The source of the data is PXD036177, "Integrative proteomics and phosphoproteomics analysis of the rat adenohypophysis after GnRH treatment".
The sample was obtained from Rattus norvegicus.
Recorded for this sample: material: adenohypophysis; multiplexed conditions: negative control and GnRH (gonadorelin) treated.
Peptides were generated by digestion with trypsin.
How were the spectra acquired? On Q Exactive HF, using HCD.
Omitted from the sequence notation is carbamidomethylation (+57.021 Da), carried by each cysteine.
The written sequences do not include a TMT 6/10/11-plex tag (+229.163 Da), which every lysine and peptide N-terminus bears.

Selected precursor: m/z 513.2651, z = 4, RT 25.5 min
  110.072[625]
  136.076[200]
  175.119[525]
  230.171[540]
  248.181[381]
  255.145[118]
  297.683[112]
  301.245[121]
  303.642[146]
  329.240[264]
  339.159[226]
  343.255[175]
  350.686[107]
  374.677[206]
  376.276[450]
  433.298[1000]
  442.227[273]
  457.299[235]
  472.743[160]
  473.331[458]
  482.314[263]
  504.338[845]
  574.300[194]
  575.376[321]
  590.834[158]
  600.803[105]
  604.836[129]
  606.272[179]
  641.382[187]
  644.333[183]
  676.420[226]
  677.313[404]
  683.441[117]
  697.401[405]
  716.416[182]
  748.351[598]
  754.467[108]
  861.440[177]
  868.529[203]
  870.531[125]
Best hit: ESQYLMESHPDQK (prob. 0.90)
Modifications: only the fixed ones
Chemical formula: C83[13C]8H142N20[15N]2O29S
Theoretical neutral mass: 2049.0243 Da
Share of listed intensity explained: 27%
Backbone bonds with an ion: 5 of 12
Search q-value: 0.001
Neutral mass: 2049.031 Da
Stretches of unproven order: E1-Q3, Y4-L5, M6-H9, P10-D11
Interpreted peaks:
110.072 → Imm-H
136.076 → Imm-Y
230.171 → intact tag
376.276 → y1
504.338 → y2
574.300 → b3
600.803 → y8++
716.416 → y4